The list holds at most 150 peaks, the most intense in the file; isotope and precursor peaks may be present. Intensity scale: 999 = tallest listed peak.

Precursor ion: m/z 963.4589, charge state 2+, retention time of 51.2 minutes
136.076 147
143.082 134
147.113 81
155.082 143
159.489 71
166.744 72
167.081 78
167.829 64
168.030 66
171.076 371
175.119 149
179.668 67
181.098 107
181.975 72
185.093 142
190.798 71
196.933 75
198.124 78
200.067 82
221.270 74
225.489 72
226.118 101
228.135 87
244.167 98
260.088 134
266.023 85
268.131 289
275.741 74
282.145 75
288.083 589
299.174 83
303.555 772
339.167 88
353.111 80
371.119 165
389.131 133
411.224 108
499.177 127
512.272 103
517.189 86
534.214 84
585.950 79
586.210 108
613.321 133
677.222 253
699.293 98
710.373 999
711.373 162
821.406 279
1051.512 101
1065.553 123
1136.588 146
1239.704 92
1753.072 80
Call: (+57.02)-DDTQC(+57.02)LANLQPTTTYK (weak)
Peak identities: y1 147.113, y3 411.224, y4 512.272, y5 613.321, y6 710.373, y9 1065.553, y10 1136.588, b2 288.083, b3 389.131, b4 517.189, b5 677.222, y7-NH3 821.406, b3-H2O 371.119, b4-H2O 499.177, a2 260.088, int. QP-CO 198.124, int. QP 226.118, int. NL 228.135, int. LAN 299.174, imm. Y 136.076, y6 iso1 711.373

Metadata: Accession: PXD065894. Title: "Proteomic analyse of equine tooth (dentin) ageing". Biological source: Equus caballus. Conditions of this sample: material: dentin. Proteolytic enzyme: trypsin. Acquired on Q Exactive HF.